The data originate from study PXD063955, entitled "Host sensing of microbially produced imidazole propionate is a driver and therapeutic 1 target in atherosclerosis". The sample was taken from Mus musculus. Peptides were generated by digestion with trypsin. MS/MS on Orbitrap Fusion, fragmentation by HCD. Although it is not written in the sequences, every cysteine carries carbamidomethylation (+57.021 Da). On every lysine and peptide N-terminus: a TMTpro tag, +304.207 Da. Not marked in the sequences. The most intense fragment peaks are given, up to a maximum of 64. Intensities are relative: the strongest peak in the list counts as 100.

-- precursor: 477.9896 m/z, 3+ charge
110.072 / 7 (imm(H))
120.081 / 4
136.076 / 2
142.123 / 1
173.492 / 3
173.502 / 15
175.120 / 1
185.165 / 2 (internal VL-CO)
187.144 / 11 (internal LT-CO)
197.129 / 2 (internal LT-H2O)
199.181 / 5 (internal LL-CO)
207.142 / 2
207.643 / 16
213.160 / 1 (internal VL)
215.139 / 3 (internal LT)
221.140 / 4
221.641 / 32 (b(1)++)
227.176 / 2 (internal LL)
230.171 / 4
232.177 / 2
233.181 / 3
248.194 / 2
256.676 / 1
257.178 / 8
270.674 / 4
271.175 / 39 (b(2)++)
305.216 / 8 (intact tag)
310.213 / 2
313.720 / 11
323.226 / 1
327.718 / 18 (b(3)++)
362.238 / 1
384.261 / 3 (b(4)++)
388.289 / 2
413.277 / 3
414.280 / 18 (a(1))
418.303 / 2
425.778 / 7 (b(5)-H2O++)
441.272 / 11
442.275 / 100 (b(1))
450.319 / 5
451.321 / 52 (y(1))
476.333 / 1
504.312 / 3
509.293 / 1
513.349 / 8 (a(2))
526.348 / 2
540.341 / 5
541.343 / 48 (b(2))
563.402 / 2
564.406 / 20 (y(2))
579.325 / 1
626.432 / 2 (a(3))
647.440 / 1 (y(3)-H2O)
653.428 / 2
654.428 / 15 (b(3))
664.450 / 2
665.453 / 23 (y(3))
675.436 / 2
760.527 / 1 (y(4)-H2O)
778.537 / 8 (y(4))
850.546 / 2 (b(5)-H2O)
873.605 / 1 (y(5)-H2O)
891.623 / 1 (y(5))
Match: HVLLTIK - low; else HVLLTLK - low
These differ only by I and L, which have the same mass.